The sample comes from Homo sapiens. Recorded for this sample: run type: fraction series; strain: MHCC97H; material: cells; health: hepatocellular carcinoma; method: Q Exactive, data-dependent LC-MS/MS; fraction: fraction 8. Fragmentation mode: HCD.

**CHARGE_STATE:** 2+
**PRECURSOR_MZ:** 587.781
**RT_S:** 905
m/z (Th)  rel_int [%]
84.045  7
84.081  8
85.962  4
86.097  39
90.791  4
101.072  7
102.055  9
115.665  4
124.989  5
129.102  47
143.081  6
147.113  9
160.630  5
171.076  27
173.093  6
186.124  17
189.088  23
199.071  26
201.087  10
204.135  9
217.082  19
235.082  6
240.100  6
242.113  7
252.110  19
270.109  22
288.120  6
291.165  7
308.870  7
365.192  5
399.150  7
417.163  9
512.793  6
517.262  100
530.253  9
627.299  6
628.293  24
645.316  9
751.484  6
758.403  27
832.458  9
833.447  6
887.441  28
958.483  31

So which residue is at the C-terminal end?
It is lysine (K).

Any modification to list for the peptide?
Yes (deamidation on N1).

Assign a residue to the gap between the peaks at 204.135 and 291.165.
Peak-to-peak difference 87.030; matches serine (S), residue mass 87.032.

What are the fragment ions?
y5 517.26; y1-18 129.10; imm(L/I) 86.10; y9 958.48; y8 887.44; y7 758.40; b2-18 199.07; y6-17 628.29; a2 189.09; b3-18 270.11; b2 217.08; y2-18 186.12; AE internal 201.09; b5 530.25; b4 417.16; y1 147.11; y6 645.32; y2 204.14; imm(E) 102.06; imm(K-17) 84.08; y3 291.17; imm(Q) 101.07; imm(E-18) 84.05; b4-18 399.15; b3 288.12; y6-18 627.30; TA internal 173.09

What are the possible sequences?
{"N(+0.98)TAELQPESGK": "confident, 99%"}